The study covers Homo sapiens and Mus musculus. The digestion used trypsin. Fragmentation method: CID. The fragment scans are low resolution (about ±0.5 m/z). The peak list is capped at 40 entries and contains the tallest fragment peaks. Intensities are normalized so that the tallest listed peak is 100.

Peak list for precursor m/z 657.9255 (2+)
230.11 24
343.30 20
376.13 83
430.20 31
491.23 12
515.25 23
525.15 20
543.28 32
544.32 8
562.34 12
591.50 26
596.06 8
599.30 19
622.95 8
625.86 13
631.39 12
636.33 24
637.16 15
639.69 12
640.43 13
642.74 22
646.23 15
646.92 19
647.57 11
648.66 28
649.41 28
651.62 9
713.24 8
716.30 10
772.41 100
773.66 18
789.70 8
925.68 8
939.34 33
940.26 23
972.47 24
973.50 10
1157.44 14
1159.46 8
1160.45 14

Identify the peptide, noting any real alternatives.
[TMT6plex]-ISIPLADK[TMT6plex]
Confidence in the match: firm

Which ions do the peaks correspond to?
343.30: b1
376.13: y1
430.20: b2
491.23: y2
515.25: a3
525.15: b3-H2O
543.28: b3
544.32: b3 isotope
562.34: y3
640.43: b4
648.66: precursor-H2O++
772.41: y5
939.34: b7
940.26: b7 isotope
972.47: y7
973.50: y7 isotope

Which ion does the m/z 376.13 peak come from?
Assignment for m/z 376.13: y1, i.e. the last residue (K), charge 1+.

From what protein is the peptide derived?
Biorientation of chromosomes in cell division protein 1-like 1 (Bod1l, E9Q6J5, Mus musculus), residues 1379 to 1386.